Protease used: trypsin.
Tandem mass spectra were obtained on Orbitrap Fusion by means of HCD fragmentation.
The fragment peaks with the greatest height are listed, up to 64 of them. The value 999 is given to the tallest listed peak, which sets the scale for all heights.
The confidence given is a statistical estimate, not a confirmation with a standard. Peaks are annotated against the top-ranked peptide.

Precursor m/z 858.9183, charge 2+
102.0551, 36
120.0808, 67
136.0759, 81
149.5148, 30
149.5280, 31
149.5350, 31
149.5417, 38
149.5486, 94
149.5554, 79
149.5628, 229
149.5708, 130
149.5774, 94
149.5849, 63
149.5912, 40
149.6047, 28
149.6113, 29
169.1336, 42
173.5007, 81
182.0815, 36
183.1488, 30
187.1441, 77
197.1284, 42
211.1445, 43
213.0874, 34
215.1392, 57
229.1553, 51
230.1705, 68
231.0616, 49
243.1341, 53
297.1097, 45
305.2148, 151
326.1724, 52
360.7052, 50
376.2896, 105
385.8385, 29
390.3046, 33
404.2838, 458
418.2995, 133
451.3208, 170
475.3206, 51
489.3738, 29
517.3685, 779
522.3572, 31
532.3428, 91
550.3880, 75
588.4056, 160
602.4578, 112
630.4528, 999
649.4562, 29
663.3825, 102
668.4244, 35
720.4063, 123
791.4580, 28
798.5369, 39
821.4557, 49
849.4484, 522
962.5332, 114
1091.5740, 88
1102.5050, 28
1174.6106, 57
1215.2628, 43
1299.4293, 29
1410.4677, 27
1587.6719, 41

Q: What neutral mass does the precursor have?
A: The neutral mass is 1715.822 Da, from (m/z − 1.00728) × 2.

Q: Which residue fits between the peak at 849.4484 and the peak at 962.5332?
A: The gap comes to 113.0848. The residue that fits is leucine or isoleucine (L/I), residue mass 113.0841.

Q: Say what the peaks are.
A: 182.0815 (y1 +Y) | 297.1097 (y2 +D) | 418.2995 (b1 +[TMTpro]-L) | 532.3428 (b2 +N) | 663.3825 (b3 +M) | 720.4063 (b4 +G) | 849.4484 (b5 +E) | 962.5332 (b6 +I) | 1091.5740 (b7 +E) | 1174.6106 (b8-H2O) | 390.3046 (a1) | 821.4557 (a5) | 102.0551 (immonium E) | 136.0759 (immonium Y) | 305.2148 (whole tag)

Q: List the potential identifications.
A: [TMTpro]-LNMGEIETLDDY - secure

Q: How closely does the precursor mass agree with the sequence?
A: Error in ppm: -1.6 (calculated m/z 858.9197).

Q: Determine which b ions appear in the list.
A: b1, b2, b3, b4, b5, b6 and b7.

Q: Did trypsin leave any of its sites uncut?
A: Zero missed sites.

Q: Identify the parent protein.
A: GRB10-interacting GYF protein 2 (Gigyf2, Q6Y7W8), residues 1280 to 1291.